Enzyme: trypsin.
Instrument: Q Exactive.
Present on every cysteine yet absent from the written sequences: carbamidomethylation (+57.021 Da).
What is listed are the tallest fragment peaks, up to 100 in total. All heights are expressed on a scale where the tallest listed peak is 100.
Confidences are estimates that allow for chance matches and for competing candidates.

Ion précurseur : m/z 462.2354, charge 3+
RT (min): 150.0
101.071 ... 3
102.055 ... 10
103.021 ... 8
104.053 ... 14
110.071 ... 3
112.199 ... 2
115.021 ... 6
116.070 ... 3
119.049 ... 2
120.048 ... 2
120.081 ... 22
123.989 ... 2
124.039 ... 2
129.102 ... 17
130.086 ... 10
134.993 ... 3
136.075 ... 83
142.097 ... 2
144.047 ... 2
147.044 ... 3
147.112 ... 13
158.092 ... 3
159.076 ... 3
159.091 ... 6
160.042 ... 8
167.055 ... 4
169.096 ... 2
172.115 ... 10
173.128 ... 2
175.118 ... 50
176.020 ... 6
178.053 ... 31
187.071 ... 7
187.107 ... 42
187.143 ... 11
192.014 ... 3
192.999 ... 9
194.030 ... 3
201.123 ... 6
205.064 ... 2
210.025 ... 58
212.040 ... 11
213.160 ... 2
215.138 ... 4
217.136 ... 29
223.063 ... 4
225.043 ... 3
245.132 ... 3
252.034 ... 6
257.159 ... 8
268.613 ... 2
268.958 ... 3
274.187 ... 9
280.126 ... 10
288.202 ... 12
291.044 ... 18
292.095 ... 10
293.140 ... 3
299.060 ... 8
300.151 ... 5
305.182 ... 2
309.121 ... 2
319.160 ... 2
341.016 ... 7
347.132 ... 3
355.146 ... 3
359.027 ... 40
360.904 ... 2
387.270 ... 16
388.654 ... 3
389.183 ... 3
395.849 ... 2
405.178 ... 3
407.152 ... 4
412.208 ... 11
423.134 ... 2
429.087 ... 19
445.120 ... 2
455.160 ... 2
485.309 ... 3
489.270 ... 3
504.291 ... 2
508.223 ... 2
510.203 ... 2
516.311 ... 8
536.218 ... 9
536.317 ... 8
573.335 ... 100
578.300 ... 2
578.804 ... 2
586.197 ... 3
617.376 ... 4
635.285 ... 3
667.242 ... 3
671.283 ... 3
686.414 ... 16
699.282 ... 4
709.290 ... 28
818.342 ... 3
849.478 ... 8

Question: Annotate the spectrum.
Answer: 102.06: E immonium, 104.05: M immonium, 136.08: Y immonium, 158.09: y1-NH3, 175.12: y1, 217.14: a2, 245.13: b2, 257.16: y2-NH3, 274.19: y2, 292.10: SGM[+15.9949] internal, 387.27: y3, 389.18: b4, 405.18: ISGM[+15.9949] internal, 455.16: SGM[+15.9949]Y internal, 508.22: a5, 516.31: y4, 536.22: b5, 573.34: y5, 635.29: b6-CH4SO, 671.28: a6, 686.41: y6, 699.28: b6, 849.48: y7

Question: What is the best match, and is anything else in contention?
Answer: MISGM[+15.9949]YLGEIVR
How sure: probable

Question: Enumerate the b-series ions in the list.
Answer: b2, b4, b5 and b6.

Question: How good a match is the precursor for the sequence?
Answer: theoretical_mz=462.2370; error=-3.4 ppm.

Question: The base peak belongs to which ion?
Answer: At m/z 573.335 the ion is y5, which denotes the last 5 residues (GEIVR), charge 1+.